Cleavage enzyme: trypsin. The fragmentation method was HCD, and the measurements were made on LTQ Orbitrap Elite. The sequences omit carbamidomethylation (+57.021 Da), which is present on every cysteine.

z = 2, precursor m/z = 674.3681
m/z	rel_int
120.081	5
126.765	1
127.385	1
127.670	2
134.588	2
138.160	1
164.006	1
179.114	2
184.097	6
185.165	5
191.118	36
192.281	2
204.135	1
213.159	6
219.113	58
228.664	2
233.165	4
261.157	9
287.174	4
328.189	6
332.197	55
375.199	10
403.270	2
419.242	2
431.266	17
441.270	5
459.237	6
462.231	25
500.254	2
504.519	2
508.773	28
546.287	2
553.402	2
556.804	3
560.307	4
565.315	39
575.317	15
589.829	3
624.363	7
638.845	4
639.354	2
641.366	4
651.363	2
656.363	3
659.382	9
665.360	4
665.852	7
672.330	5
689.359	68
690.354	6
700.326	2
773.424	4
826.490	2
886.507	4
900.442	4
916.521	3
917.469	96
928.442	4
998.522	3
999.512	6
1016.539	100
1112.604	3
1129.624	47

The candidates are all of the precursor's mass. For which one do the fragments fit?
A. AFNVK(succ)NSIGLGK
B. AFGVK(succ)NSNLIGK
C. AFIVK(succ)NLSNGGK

(C)
Series b and y, matched ions: 6 for A, 6 for B and 19 for C.

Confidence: 90%
Peak annotations:
  120.081 F immonium
  185.165 internal-IV-CO
  191.118 a2+
  204.135 y2+
  213.159 internal-IV
  219.113 b2+
  261.157 y3+
  328.189 internal-VK(succ)
  332.197 b3+
  375.199 y4+
  403.270 a4+
  431.266 b4+
  441.270 internal-IVK(succ)
  459.237 y8++
  462.231 y5+
  508.773 y9++
  556.804 y10-NH3++
  565.315 y10++
  575.317 y6+
  638.845 y11++
  641.366 b5-H2O+
  659.382 b5+
  665.360 parent-H2O++
  665.852 parent-NH3++
  672.330 y7-NH3+
  689.359 y7+
  773.424 b6+
  886.507 b7+
  900.442 y8-NH3+
  917.469 y8+
  998.522 y9-H2O+
  999.512 y9-NH3+
  1016.539 y9+
  1112.604 y10-NH3+
  1129.624 y10+